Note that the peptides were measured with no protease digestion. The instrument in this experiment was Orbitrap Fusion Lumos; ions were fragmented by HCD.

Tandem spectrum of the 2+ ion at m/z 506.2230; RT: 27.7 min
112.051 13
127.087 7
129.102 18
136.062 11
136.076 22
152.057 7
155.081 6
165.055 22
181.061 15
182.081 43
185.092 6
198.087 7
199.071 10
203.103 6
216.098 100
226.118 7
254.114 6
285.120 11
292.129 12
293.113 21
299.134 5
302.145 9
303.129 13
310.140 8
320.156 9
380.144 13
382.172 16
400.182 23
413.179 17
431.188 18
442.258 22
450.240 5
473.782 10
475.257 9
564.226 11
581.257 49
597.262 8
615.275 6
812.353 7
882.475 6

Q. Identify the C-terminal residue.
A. The residue is tyrosine (Y).

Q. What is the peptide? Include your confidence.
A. SQSQPSSQY (confidence 99%)

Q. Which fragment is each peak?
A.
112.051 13 unknown
127.087 7 unknown
129.102 18 unknown
136.062 11 unknown
136.076 22 Imm-Y
152.057 7 unknown
155.081 6 unknown
165.055 22 unknown
181.061 15 unknown
182.081 43 y1
185.092 6 internal PS
198.087 7 b2-H2O
199.071 10 b2-NH3
203.103 6 unknown
216.098 100 b2
226.118 7 internal QP
254.114 6 unknown
285.120 11 b3-H2O
292.129 12 y2-H2O
293.113 21 y2-NH3
299.134 5 unknown
302.145 9 unknown
303.129 13 b3
310.140 8 y2
320.156 9 unknown
380.144 13 y3-NH3
382.172 16 unknown
400.182 23 internal SQPS
413.179 17 b4-H2O
431.188 18 b4
442.258 22 unknown
450.240 5 unknown
473.782 10 unknown
475.257 9 unknown
564.226 11 y5-NH3
581.257 49 y5
597.262 8 b6-H2O
615.275 6 b6
812.353 7 b8-H2O
882.475 6 unknown